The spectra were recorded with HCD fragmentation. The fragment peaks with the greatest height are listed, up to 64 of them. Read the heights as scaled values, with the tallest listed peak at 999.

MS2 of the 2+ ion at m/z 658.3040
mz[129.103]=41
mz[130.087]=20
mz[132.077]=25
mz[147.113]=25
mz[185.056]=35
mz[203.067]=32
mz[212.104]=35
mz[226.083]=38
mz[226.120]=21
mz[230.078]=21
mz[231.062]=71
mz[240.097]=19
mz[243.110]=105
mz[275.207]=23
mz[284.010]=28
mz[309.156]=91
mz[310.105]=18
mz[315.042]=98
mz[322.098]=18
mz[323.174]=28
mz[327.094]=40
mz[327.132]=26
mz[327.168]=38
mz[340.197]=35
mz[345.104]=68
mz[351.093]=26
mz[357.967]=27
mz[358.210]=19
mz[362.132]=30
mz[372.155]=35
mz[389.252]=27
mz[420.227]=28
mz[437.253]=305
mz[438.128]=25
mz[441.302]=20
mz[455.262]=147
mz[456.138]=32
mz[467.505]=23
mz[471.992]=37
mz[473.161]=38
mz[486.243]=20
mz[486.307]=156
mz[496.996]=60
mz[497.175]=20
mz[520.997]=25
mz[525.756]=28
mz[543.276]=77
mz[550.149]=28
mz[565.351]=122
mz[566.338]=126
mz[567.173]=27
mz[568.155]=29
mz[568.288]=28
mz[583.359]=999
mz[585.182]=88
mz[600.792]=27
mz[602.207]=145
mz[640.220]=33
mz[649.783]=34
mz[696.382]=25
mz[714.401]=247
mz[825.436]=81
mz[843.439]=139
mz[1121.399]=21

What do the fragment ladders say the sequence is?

Precursor at m/z 658.3040 and 2+, hence neutral mass 1314.593 Da.

The y ladder begins at 19.018 (water plus a proton) and is read from the C-terminus:
y1 147.113: +128.095 = K
y2 275.207: +128.094 = K
y3 389.252: +114.045 = N
y4 486.307: +97.055 = P
y5 583.359: +97.052 = P
y6 714.401: +131.042 = M
y7 843.439: +129.038 = E
The last y ion falls 472.16 short of MH+, which corresponds to a stretch that the mass alone does not identify

Here is the b series, read from the N-terminus and starting from a proton (1.007):
b2 231.062: +230.055 = tentatively D + D
b3 345.104: +114.042 = N
b4 473.161: +128.057 = Q
b5 602.207: +129.046 = E

So far the sequence reads {230.055}NQEMPPNKK, with masses in place of the unread parts.

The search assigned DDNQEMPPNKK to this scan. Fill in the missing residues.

230.055 = DD (calculated 230.054)
Whole peptide: calculated 1314.587 Da, measured 1314.593.

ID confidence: secure
Fragment assignments:
583.36 y5
437.25 PPNK internal
714.40 y6
486.31 y4
602.21 b5
843.44 y7
566.34 y5-NH3
243.11 NQ internal
309.16 PPN internal
585.18 b5-NH3
825.44 y7-H2O
543.28 y9^2
231.06 b2
345.10 b3
129.10 y1-H2O
327.09 b3-H2O
473.16 b4
212.10 PN internal
340.20 PNK internal
372.16 NQE internal
649.78 precursor-NH3^2
456.14 b4-NH3
203.07 a2
600.79 y10^2
389.25 y3
147.11 y1
275.21 y2
230.08 DN internal
130.09 y1-NH3